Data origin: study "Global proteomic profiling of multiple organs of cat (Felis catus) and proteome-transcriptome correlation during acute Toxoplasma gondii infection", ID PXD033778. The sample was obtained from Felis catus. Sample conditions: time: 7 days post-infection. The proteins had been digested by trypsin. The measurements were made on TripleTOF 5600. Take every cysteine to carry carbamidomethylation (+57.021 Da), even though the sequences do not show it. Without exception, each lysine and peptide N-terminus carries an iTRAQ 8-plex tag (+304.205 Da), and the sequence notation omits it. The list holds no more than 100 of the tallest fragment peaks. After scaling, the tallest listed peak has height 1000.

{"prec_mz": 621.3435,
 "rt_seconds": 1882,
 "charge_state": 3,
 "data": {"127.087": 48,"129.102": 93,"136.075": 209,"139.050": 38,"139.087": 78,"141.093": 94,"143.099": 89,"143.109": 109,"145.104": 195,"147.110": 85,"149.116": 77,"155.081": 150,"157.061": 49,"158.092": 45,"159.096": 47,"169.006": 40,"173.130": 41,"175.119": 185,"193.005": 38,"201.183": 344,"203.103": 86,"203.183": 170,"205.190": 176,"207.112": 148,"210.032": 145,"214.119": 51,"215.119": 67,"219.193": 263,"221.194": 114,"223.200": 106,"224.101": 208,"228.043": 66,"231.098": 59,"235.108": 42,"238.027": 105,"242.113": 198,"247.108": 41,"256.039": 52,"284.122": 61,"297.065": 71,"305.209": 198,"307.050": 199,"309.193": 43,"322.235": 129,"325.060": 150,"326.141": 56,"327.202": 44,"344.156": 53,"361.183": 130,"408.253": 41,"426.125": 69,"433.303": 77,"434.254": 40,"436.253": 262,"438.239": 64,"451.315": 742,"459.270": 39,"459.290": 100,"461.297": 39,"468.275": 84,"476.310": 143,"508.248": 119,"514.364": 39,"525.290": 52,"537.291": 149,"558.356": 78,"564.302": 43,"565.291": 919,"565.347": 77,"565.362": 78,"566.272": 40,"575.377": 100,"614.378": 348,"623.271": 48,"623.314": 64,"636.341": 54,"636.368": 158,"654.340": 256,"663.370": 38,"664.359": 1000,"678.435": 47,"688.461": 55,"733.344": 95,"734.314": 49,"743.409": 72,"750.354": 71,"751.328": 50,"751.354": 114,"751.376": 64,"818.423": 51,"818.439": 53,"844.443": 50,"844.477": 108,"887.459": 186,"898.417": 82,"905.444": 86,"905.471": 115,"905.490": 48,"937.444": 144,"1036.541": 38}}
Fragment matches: 451.315: y_1 +K, 614.378: y_2 +Y, 844.477: y_4 +TE, 436.253: b_1 +M, 565.291: b_2 +E, 664.359: b_3 +V, 818.439: b_5 +PG, 905.471: b_6 +S, 433.303: y_1-H2O, 743.409: b_4-H2O, 887.459: b_6-H2O, 408.253: a_1, 537.291: a_2, 636.368: a_3, 224.101: int PGS-H2O, 242.113: int PGS, 136.075: imm(Y), 305.209: cleaved tag
Putative peptide: MEVPGSITEYK - 99%
Modified residues: only the fixed ones | Monoisotopic mass: 1861.0117 Da | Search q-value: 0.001 | Source protein: Mannose-6-phosphate isomerase (MPI, A0ABI8A0S1) | Position in protein: 348-358 | Organism: Felis catus | Residues whose order the peaks leave open: P4-G5, T8-E9